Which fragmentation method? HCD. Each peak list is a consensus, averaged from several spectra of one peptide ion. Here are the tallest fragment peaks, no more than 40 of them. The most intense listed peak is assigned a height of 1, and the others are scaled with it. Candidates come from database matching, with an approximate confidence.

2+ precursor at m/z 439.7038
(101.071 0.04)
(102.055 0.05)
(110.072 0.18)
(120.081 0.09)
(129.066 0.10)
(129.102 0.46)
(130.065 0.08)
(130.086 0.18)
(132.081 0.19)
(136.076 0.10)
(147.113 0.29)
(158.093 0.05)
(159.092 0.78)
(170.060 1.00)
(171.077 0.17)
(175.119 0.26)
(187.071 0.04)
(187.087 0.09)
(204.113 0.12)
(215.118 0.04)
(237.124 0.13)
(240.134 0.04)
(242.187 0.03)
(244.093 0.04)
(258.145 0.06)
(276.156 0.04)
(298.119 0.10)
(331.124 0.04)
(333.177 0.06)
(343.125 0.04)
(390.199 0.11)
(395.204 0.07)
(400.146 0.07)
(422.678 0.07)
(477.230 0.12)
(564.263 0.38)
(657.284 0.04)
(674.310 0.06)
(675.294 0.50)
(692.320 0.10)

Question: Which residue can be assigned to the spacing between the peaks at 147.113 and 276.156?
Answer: The gap equals 129.043 and corresponds to glutamate (E), which has a residue mass of 129.043.

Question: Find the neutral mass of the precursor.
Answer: 877.393 Da, the result of (m/z minus 1.00728) times 2.

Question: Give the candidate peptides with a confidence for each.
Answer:
#1 WQSSGGEK	very strong, 99%

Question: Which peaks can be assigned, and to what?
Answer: 159.092 (imm. W) | 675.294 (y7-NH3) | 129.102 (y1-H2O) | 564.263 (y6) | 147.113 (y1) | 130.086 (y1-NH3) | 477.230 (y5) | 390.199 (y4) | 692.320 (y7) | 298.119 (b2-NH3) | 187.087 (y4-NH3++) | 333.177 (y3) | 674.310 (y7-H2O) | 258.145 (y2-H2O) | 102.055 (imm. E) | 101.071 (imm. Q) | 276.156 (y2) | 331.124 (SGGE internal) | 187.071 (GE internal) | 244.093 (GGE internal)